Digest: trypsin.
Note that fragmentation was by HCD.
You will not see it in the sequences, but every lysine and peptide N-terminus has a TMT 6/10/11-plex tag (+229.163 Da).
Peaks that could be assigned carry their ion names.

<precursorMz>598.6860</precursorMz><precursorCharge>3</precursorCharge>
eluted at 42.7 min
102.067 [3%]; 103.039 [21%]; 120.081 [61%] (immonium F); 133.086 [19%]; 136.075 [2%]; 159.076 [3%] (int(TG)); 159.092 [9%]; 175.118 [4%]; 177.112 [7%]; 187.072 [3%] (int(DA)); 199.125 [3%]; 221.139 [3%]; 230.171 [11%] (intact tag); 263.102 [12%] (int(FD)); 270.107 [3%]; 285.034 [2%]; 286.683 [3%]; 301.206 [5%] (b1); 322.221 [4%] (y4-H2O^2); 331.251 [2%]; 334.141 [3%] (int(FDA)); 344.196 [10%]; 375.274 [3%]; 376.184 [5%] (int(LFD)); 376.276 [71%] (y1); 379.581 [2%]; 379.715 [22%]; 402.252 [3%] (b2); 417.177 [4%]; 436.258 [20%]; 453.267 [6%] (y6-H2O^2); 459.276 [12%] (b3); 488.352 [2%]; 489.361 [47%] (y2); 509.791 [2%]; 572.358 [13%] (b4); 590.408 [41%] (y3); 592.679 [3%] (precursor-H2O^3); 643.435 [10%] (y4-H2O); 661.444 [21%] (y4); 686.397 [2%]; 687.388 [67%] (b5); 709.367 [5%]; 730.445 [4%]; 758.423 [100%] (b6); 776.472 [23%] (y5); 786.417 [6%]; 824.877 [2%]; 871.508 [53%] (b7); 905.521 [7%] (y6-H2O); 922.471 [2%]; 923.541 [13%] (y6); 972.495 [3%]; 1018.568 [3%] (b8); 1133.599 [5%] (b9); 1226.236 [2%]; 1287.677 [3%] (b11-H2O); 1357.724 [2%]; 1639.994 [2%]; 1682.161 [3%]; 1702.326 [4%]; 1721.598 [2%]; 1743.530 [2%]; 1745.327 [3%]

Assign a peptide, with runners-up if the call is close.
ATGIDALFDATLK (0.90)